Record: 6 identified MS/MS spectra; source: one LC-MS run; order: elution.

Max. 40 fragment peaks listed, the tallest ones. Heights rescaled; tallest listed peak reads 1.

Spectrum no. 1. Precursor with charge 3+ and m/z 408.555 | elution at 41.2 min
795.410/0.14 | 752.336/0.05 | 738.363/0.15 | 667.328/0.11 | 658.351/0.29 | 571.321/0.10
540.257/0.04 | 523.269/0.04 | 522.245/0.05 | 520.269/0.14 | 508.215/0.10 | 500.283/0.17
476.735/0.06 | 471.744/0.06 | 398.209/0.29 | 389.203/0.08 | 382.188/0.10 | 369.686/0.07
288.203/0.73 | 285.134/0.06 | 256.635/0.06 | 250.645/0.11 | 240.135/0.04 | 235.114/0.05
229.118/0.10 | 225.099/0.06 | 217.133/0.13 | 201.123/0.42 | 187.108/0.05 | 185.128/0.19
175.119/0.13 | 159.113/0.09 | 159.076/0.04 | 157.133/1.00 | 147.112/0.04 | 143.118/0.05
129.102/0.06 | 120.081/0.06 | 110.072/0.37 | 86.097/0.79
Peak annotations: 175.12 [y1 +R] | 288.20 [y2 +L] | 500.28 [y4 +PD] | 250.65 [y4++] | 571.32 [y5 +A] | 658.35 [y6 +S] | 795.41 [y7 +H] | 398.21 [y7++] | 471.74 [y8++ +F] | 520.27 [y9++ +P] | 185.13 [b2 +AI] | 389.20 [y7-H2O++] | 157.13 [a2] | 159.08 [int SA] | 201.12 [int DL-CO] | 225.10 [int HS] | 229.12 [int DL] | 285.13 [int FH] | 382.19 [int PFH] | 540.26 [int PFHSA] | 86.10 [immonium L/I] | 110.07 [immonium H] | 120.08 [immonium F]
Shortlist: {"AIPFHSAPDLR": 0.99}
PTMs: none
Calculated monoisotopic mass: 1222.6459 Da
Neutral mass: 1222.643 Da
Order not shown by the fragments: A1-I2, P8-D9

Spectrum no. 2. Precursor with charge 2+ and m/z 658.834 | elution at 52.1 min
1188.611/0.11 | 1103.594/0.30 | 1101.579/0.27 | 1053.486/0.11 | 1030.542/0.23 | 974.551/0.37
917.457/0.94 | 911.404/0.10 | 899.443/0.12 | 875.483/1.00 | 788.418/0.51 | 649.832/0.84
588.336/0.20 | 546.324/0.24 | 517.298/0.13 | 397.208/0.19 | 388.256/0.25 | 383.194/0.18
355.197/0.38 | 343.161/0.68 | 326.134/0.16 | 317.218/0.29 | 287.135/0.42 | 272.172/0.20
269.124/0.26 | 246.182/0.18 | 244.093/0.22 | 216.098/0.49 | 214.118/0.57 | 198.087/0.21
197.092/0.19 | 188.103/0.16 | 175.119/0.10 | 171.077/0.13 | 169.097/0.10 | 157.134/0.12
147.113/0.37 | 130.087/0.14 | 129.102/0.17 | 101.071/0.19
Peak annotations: 147.11 [y1 +K] | 246.18 [y2 +V] | 317.22 [y3 +A] | 388.26 [y4 +A] | 517.30 [y5 +E] | 588.34 [y6 +A] | 788.42 [y8 +EA] | 917.46 [y9 +E] | 1030.54 [y10 +I] | 1101.58 [y11 +A] | 1188.61 [y12 +S] | 216.10 [b2 +QS] | 287.14 [b3 +A] | 129.10 [y1-H2O] | 130.09 [y1-NH3] | 899.44 [y9-H2O] | 198.09 [b2-H2O] | 269.12 [b3-H2O] | 383.19 [b4-NH3] | 911.40 [b9-H2O] | 1053.49 [b11-H2O] | 101.07 [a1] | 188.10 [a2] | 649.83 [p-H2O++]
Shortlist: {"QSAIEEAAEAAVK": 0.90}
PTMs: none
Calculated monoisotopic mass: 1315.6620 Da
Neutral mass: 1315.653 Da
Order not shown by the fragments: E6-A7
Looks chimeric with: VNEVSEITQGLK [z=2] - 214.12 [b2] | 343.16 [b3] | 546.32 [y5] | 875.48 [y8] | 974.55 [y9] | 1103.59 [y10]

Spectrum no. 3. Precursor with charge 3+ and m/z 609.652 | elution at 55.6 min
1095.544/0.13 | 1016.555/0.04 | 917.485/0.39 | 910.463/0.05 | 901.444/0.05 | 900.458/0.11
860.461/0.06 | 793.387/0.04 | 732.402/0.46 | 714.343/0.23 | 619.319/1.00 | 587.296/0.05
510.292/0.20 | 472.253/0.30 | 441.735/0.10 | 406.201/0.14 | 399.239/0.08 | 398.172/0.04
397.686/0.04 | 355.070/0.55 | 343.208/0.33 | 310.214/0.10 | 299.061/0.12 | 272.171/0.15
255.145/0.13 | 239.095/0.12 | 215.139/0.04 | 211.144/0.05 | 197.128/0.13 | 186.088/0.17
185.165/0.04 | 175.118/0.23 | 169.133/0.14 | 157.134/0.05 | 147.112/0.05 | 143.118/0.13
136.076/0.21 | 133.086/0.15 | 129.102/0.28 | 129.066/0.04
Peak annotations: 175.12 [y1 +R] | 272.17 [y2 +P] | 343.21 [y3 +A] | 472.25 [y4 +E] | 619.32 [y5 +F] | 732.40 [y6 +I] | 860.46 [y7 +Q] | 917.49 [y8 +G] | 1016.56 [y9 +V] | 399.24 [b4] | 714.34 [b7 +EEG] | 406.20 [b8++ +P] | 910.46 [b9 +V] | 1095.54 [b11 +GQ] | 255.15 [y2-NH3] | 900.46 [y8-NH3] | 793.39 [b8-H2O] | 397.69 [b8-NH3++] | 169.13 [int PV-CO] | 186.09 [int GQ] | 197.13 [int PV]
Shortlist: {"GNKVEEGPVGQIFEAPR": 0.99}
PTMs: none
Calculated monoisotopic mass: 1825.9323 Da
Neutral mass: 1825.934 Da
Order not shown by the fragments: G1-V4, E5-G7

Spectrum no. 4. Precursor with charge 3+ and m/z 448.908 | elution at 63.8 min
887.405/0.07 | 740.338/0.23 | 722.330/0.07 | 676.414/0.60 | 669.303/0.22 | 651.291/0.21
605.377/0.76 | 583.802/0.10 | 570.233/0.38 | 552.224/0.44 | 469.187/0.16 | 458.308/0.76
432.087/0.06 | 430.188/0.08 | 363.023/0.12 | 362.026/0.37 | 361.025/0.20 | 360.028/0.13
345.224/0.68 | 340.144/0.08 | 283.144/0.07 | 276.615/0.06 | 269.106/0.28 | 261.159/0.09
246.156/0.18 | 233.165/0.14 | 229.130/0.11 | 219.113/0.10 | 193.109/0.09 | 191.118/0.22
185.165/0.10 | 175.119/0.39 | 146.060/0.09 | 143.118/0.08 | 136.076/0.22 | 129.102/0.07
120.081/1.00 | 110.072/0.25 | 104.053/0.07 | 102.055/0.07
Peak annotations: 175.12 [y1 +R] | 246.16 [y2 +A] | 345.22 [y3 +V] | 458.31 [y4 +L] | 605.38 [y5 +F] | 676.41 [y6 +A] | 269.11 [b2 +HM] | 340.14 [b3 +A] | 469.19 [b4 +E] | 570.23 [b5 +T] | 669.30 [b6 +V] | 740.34 [b7 +A] | 887.41 [b8 +F] | 229.13 [y2-NH3] | 552.22 [b5-H2O] | 276.62 [b5-H2O++] | 651.29 [b6-H2O] | 722.33 [b7-H2O] | 191.12 [int AF-CO] | 219.11 [int AF] | 233.17 [int FL-CO] | 261.16 [int FL] | 102.06 [immonium E] | 104.05 [immonium M] | 110.07 [immonium H] | 120.08 [immonium F]
Shortlist: {"HMAETVAFLVAR": 0.99}
PTMs: none
Calculated monoisotopic mass: 1343.7020 Da
Neutral mass: 1343.702 Da
Order not shown by the fragments: H1-M2

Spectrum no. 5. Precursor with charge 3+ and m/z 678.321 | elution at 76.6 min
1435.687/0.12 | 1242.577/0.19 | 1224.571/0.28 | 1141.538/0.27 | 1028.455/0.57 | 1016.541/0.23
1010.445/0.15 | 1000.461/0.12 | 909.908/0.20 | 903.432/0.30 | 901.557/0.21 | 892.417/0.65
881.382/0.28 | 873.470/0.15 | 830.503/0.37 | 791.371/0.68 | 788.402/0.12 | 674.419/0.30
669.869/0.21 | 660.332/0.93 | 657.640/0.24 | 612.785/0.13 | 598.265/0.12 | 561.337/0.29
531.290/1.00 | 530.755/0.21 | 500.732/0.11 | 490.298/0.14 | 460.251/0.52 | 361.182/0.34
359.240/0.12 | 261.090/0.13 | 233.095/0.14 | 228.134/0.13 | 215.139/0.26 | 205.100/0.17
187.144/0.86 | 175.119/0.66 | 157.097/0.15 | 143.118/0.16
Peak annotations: 175.12 [y1 +R] | 361.18 [y3 +AD] | 460.25 [y4 +V] | 531.29 [y5 +A] | 660.33 [y6 +E] | 791.37 [y7 +M] | 892.42 [y8 +T] | 1435.69 [y13] | 909.91 [y16++ +MDH] | 215.14 [b2 +TL] | 598.27 [b5 +MDH] | 881.38 [b8 +PGE] | 1028.46 [b9 +F] | 1141.54 [b10 +L] | 1242.58 [b11 +T] | 1010.45 [b9-H2O] | 1224.57 [b11-H2O] | 612.79 [b11-H2O++] | 187.14 [a2] | 1000.46 [a9] | 205.10 [int TM-CO] | 233.10 [int TM] | 261.09 [int ME]
Shortlist: {"TLMDHPGEFLTMEAVADR": 0.99}
PTMs: none
Calculated monoisotopic mass: 2031.9394 Da
Neutral mass: 2031.941 Da
Order not shown by the fragments: T1-L2, M3-H5, P6-E8, A16-D17

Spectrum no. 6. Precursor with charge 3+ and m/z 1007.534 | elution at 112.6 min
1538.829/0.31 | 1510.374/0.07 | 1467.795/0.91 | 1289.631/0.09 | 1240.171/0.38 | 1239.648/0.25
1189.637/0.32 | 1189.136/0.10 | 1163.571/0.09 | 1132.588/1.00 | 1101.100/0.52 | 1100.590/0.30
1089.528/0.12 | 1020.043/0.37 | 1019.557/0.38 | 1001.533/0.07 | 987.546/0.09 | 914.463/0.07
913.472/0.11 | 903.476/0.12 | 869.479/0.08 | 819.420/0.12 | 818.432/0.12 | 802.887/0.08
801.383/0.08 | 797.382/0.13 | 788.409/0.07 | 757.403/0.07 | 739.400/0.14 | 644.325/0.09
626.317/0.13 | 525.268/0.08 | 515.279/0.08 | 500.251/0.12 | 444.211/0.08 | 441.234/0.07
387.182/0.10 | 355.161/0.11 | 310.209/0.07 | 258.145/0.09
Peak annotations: 1467.80 [y13] | 1538.83 [y14 +A] | 1019.56 [y19++] | 1132.59 [y21++ +PE] | 1189.14 [y22++ +L] | 1239.65 [y23++ +T] | 387.18 [b4] | 444.21 [b5 +G] | 644.33 [b7 +VT] | 757.40 [b8 +L] | 987.55 [y19-CH4SO++] | 1100.59 [y21-CH4SO++] | 525.27 [b6-H2O] | 626.32 [b7-H2O] | 739.40 [b8-H2O] | 1001.53 [p-H2O+++] | 258.15 [int GVT] | 441.23 [int TLPE] | 500.25 [int PAM(+15.99)AL] | 1101.10 [y21-CH4SO++ isotope]
Shortlist: {"TGLDGVTLPEPAM(+15.99)ALAPGHAVDFLIETLR": 0.90}
PTMs: oxidation on M13
Calculated monoisotopic mass: 3019.5689 Da
Neutral mass: 3019.580 Da
Order not shown by the fragments: T1-D4, P9-E10, P11-L15, P17-R29

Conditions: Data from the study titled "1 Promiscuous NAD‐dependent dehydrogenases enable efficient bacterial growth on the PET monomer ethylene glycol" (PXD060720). Taxon: Paracoccus denitrificans SD1. Cell pellets lysed in detergent with heat and sonication, reduced (TCEP), alkylated (iodoacetamide), SP3 cleanup and tryptic digest, C18 desalting; nanoLC C18 reversed-phase, Orbitrap, data-independent acquisition. Conditions of this sample: material: cells. The digesting enzyme was trypsin. Instrument and fragmentation method: Orbitrap Exploris 480, HCD.